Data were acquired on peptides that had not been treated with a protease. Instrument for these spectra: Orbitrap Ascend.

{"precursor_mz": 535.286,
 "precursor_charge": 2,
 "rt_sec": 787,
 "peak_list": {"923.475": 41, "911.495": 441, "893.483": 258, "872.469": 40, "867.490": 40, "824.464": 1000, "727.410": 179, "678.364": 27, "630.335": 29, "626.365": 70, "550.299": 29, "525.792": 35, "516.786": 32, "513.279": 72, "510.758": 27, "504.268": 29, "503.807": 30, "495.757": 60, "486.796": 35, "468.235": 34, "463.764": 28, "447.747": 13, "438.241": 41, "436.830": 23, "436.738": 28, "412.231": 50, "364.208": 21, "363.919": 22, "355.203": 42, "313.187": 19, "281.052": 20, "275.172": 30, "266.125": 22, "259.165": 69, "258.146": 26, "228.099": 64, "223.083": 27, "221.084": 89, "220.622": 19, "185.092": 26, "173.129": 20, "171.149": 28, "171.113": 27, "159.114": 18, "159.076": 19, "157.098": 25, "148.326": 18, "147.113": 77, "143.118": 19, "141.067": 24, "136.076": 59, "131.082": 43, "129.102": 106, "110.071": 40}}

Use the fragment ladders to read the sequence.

Charge 2+ and m/z 535.286 put the neutral mass of the precursor at 1068.557 Da.

y series, C-terminal end first, starting from the mass of water plus a proton (19.018):
y1 147.113: +128.095 = K
y2 275.172: +128.059 = Q
y3 412.231: +137.059 = H
y4 513.279: +101.048 = T
y5 626.365: +113.086 = L/I
y6 727.410: +101.045 = T
y7 824.464: +97.054 = P
y8 911.495: +87.031 = S
Between the last y ion and the whole peptide (MH+): 158.07 = maybe A + S, or G + T; order not shown

What the steps support is [gap 158.07]SPTLTHQK; they leave the rest open. Read L as L or I.

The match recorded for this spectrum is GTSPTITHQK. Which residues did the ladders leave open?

158.07: GT, 158.069 by calculation
Calculated mass 1068.556 Da; observed 1068.557 Da.

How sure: confident
Ions assigned: 110.071 [immonium H]; 129.102 [y1-H2O]; 131.082 [a2]; 141.067 [b2-H2O]; 147.113 [y1]; 157.098 [internal SP-CO]; 159.076 [b2]; 185.092 [internal SP]; 228.099 [b3-H2O]; 258.146 [y2-NH3]; 266.125 [internal HQ]; 275.172 [y2]; 355.203 [y6-H2O^2]; 364.208 [y6^2]; 412.231 [y3]; 513.279 [y4]; 550.299 [internal PTITH]; 626.365 [y5]; 727.410 [y6]; 824.464 [y7]; 893.483 [y8-H2O]; 911.495 [y8]